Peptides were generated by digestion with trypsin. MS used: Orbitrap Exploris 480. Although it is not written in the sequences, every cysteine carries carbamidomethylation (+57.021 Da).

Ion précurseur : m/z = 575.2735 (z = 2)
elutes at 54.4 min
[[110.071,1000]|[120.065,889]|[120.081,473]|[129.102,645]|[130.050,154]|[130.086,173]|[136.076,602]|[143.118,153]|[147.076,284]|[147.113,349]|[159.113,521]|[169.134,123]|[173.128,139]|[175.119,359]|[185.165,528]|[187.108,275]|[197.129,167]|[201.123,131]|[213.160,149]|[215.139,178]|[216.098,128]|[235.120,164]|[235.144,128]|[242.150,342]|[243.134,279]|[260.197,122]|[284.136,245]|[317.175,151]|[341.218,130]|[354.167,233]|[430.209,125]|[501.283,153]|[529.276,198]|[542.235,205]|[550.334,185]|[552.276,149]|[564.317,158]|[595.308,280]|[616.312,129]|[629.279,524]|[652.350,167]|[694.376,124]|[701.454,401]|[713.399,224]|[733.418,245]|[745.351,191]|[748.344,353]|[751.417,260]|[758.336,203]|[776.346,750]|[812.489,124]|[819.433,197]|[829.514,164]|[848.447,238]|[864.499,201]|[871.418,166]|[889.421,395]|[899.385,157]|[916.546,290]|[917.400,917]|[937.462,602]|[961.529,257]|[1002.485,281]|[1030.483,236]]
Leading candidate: KWDVSEDGLT
Confidence: 0.99
Next best: none close
Calculated monoisotopic mass: 1148.5350 Da | Explained intensity: 19% | Backbone bonds with an ion: 6 of 9 | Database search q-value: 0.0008 | Order taken from the database: K1-D3, D7-G8
Ion assignments:
ion	m/z
y1	120.07
y2-18	215.14
b3	430.21
a4	501.28
b4	529.28
b5	616.31
b6	745.35
b8-18	899.39
b8	917.40
a9	1002.49
b9	1030.48